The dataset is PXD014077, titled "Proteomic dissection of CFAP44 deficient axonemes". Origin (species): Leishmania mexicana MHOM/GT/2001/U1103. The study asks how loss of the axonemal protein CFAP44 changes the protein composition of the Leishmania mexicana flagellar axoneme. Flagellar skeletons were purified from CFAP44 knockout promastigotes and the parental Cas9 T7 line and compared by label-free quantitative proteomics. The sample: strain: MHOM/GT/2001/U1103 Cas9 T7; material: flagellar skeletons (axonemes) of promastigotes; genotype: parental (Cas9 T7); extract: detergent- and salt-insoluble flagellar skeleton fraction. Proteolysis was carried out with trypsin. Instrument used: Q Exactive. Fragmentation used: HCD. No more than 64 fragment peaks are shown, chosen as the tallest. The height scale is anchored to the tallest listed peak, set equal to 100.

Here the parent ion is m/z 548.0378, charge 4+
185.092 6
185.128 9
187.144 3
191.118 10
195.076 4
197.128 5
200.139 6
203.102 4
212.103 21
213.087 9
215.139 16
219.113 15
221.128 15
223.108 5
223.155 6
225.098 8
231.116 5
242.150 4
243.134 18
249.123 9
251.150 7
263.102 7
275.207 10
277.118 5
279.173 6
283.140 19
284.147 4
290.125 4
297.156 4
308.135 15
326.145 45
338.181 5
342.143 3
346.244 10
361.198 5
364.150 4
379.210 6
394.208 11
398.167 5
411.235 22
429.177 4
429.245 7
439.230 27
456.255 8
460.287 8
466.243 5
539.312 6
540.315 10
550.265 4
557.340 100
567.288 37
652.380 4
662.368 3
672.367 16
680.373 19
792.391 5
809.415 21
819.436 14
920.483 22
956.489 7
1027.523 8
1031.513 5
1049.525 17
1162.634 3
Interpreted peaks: y2 +KK (275.207), y3 +A (346.244), y4 +N (460.287), y5 +P (557.340), y5^2+ (279.173), y6 +D (672.367), y7 +F (819.436), y8 +T (920.483), y9 +E (1049.525), b3 +TSH (326.145), b4 +I (439.230), b5 +Q (567.288), b5^2+ (284.147), b6 +L (680.373), b7 +E (809.415), b8 +F (956.489), b9 +A (1027.523), y5-NH3 (540.315), y9-H2O (1031.513), b3-H2O (308.135), b5-NH3 (550.265), b7-NH3 (792.391), a4 (411.235), a6 (652.380), internal-DP-CO (185.092), internal-AI (185.128), internal-FA-CO (191.118), internal-AK (200.139), internal-PN (212.103), internal-DP (213.087), internal-LE-CO (215.139), internal-FA (219.113), internal-TF-CO (221.128), internal-HI-CO (223.155), internal-SH (225.098), internal-IQ (242.150), internal-LE (243.134), internal-TF (249.123), internal-HI (251.150), internal-FD (263.102), internal-EF (277.118), internal-PNA (283.140), internal-SHI (338.181), internal-TFD (364.150), internal-HIQ (379.210), internal-DPNA (398.167), internal-SHIQ (466.243)
First choice: TSHIQLEFAIETFDPNAKK (confidence 99%)
Mods: none | Elemental formula: C99H153N25O31 | Calculated monoisotopic mass: 2188.1164 Da | Precursor error: +2.6 ppm | Cleavages seen: 15 of 18 | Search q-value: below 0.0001 | Protein's organism: Leishmania mexicana